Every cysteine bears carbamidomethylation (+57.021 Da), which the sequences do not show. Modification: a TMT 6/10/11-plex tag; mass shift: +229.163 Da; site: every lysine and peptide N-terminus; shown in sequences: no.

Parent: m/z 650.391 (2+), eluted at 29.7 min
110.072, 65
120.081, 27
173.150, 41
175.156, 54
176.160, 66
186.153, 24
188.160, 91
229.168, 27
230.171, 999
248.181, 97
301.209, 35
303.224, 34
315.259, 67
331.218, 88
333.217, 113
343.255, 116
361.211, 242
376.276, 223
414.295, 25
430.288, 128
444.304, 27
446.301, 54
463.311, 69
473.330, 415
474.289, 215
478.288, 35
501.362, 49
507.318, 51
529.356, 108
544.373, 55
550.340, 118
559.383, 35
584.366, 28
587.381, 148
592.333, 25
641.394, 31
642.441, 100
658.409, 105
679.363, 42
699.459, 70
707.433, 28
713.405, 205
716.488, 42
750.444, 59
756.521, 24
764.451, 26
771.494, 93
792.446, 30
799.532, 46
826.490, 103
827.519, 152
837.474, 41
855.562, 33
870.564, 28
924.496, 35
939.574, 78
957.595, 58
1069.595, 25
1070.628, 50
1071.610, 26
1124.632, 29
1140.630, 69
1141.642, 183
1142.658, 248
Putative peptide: MLIYSSK
Match confidence: 0.95
Could also be: n/a
Modified residues: only the fixed ones
Formula: C54[13C]8H104N10[15N]2O15S
Explained intensity: 41%
Backbone bonds with an ion: 6 of 6
Measured neutral mass: 1298.767 Da
Peak labels:
376.28  y1+
463.31  y2+
550.34  y3+
713.41  y4+
826.49  y5+
939.57  y6+
361.21  b1+
587.38  b3+
750.44  b4+
837.47  b5+
333.22  a1+
446.30  a2+
559.38  a3+
230.17  tag ion

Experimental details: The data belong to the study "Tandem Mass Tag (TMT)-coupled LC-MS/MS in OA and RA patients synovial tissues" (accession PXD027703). Biological source: Homo sapiens. Experimental condition: run type: fraction series; material: synovial tissue; mixed groups: rheumatoid arthritis pools and osteoarthritis pools; extract: high pH reversed-phase peptide fraction. Digestion of the proteins employed trypsin. Peptides were fragmented with HCD and the spectra were recorded on Q Exactive.